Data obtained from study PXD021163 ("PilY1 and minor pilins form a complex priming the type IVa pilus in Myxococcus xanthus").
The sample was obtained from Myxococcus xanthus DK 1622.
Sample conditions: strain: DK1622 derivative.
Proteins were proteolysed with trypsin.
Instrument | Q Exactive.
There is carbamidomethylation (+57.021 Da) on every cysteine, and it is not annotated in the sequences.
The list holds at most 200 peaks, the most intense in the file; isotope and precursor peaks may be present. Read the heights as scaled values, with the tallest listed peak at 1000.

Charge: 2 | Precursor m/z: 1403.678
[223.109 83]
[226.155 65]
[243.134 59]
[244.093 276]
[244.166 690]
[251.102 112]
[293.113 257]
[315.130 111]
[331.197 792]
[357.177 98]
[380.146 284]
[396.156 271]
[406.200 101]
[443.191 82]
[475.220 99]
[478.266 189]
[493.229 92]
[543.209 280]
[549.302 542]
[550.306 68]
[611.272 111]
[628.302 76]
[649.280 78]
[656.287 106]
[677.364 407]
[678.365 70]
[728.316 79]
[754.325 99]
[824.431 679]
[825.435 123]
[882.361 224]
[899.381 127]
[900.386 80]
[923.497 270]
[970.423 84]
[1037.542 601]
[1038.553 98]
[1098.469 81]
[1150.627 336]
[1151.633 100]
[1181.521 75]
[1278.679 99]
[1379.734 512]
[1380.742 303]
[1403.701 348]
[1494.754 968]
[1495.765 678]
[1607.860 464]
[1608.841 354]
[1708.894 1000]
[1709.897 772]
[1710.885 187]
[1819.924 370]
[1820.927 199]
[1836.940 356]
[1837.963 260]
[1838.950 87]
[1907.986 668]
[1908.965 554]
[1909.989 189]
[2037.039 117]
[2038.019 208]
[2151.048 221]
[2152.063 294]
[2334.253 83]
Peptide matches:
1. YSYELNEAQTLDTQLNVFQAFSPK 0.99
Modifications: none
Chemical formula: C127H188N30O42
Calculated monoisotopic mass: 2805.3497 Da
Cleavages seen: 20 of 23
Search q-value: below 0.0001
From protein: Kinase, pfkB family (MXAN_3720, Q1D617)
Residues: 84-107
Species: Myxococcus xanthus
Precursor neutral mass: 2805.341 Da
Peak assignments: y15 at 1708.894; y13 at 1494.754; y3 at 331.197; y15 isotope at 1709.897; y2 at 244.166; y7 at 824.431; y13 isotope at 1495.765; y17 at 1907.986; y9 at 1037.542; y5 at 549.302; y12 at 1379.734; y14 at 1607.860; y6 at 677.364; y16-17 at 1819.924; y16 at 1836.940; y10 at 1150.627; y12 isotope at 1380.742; y19 isotope at 2152.063; internal SYE at 380.146; b4 at 543.209; internal NE at 244.093; b3-18 at 396.156; y8 at 923.497; internal YE at 293.113; b7-17 at 882.361; y19 at 2151.048; y16-17 isotope at 1820.927; y4 at 478.266; b7 at 899.381; y7 isotope at 825.435; y18 at 2037.039; b2 at 251.102; internal NEA at 315.130; b5 at 656.287; internal YEL at 406.200; y10 isotope at 1151.633; y11 at 1278.679; internal ELN at 357.177; y9 isotope at 1038.553; internal SYEL at 493.229; b8 at 970.423; a2 at 223.109; internal NEAQ at 443.191; b9 at 1098.469; b7 isotope at 900.386; a5 at 628.302; b10-18 at 1181.521; y6 isotope at 678.365; y5 isotope at 550.306; y2-18 at 226.155; internal EL at 243.134